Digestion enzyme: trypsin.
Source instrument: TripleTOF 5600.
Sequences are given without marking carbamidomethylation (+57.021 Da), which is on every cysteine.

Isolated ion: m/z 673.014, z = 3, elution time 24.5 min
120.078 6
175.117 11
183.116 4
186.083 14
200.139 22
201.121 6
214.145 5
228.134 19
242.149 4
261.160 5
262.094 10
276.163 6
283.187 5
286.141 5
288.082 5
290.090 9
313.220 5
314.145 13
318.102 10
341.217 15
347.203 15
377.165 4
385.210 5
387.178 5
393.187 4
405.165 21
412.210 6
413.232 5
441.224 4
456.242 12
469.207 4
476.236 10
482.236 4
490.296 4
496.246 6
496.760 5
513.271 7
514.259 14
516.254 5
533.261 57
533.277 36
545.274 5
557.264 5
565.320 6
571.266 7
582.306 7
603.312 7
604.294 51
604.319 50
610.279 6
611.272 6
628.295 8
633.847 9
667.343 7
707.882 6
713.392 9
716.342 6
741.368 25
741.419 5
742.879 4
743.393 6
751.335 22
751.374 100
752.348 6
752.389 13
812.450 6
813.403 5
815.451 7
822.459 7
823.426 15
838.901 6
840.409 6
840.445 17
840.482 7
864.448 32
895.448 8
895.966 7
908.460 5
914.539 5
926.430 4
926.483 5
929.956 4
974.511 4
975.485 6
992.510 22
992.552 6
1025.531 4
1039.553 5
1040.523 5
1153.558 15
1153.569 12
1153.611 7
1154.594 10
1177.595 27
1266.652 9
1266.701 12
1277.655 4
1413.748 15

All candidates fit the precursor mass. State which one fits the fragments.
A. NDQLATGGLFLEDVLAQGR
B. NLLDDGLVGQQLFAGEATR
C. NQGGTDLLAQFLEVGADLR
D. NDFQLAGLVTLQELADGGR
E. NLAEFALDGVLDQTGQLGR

(B)
Matched b and y ions per candidate: 1 for A, 24 for B, 1 for C, 1 for D and 3 for E.

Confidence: high, 99%
Ion assignments: 120.078: immonium F, 175.117: y1, 186.083: internal GQ, 200.139: a2, 228.134: b2, 242.149: internal QL, 261.160: internal LF, 276.163: y2, 286.141: internal DGL, 288.082: internal DDG, 313.220: a3, 314.145: internal GQQ, 341.217: b3, 347.203: y3, 385.210: internal DGLV, 456.242: b4, 476.236: y4, 496.760: y9²⁺, 516.254: y5-NH3, 533.261: y5, 571.266: b5, 604.294: y6, 610.279: b6-H2O, 611.272: b6-NH3, 628.295: b6, 667.343: precursor-NH3³⁺, 741.368: b7, 751.374: y7, 752.389: y7 M+1, 812.450: a8, 823.426: b8-NH3, 838.901: y16²⁺, 840.445: b8, 864.448: y8, 895.448: y17²⁺, 974.511: y9-H2O, 975.485: y9-NH3, 992.510: y9, 1025.531: b10, 1153.569: b11, 1177.595: y11, 1266.652: b12, 1413.748: b13